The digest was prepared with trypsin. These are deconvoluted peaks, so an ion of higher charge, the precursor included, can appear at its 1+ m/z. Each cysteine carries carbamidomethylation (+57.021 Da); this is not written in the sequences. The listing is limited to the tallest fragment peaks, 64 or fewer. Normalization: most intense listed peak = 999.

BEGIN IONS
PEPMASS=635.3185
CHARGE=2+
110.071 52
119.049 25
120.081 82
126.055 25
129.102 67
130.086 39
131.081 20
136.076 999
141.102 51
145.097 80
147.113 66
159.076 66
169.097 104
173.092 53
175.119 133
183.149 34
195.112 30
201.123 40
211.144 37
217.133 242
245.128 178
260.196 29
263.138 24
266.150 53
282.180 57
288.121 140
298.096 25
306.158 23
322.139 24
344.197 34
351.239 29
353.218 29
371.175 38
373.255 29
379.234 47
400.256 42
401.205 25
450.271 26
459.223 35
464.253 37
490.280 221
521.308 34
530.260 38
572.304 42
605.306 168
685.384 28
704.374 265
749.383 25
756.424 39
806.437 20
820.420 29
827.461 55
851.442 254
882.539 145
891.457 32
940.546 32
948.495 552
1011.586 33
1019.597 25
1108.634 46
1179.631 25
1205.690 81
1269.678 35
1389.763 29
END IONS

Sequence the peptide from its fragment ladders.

The uncharged mass of the precursor at m/z 635.3185 (2+) is 1268.622 Da.

The y ions, taken from the C-terminus, build up from water plus a proton (19.018):
y1 175.119: +156.101 = R
y2 306.158: +131.039 = M
y4 490.280: +184.122 = a gap (could be A + L/I, in either order)
y5 605.306: +115.026 = D
y6 704.374: +99.068 = V
y7 851.442: +147.068 = F
y8 948.495: +97.053 = P
From the end of the y ladder to the whole peptide (MH+): 321.13 = residues left unassigned

b-ion ladder, read starting at the N-terminus, from a single proton (1.007):
b2 159.076: +158.069 = a gap (could be A + S, or G + T, in either order)
b3 322.139: +163.063 = Y

Together the steps give {158.069}YPFVD{184.122}MR, with each open stretch written as its mass.

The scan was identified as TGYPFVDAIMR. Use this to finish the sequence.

158.069 = TG (calculated 158.069)
184.122 = AI (calculated 184.121)
The whole peptide comes to 1268.622 Da, against 1268.622 measured.

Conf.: 99%
Ion assignments:
120.08	Imm-F
131.08	a2
136.08	Imm-Y
159.08	b2
175.12	y1
217.13	int. PF-CO
245.13	int. PF
306.16	y2
322.14	b3
344.20	int. PFV
459.22	int. PFVD
490.28	y4
530.26	int. PFVDA
605.31	y5
704.37	y6
851.44	y7
948.50	y8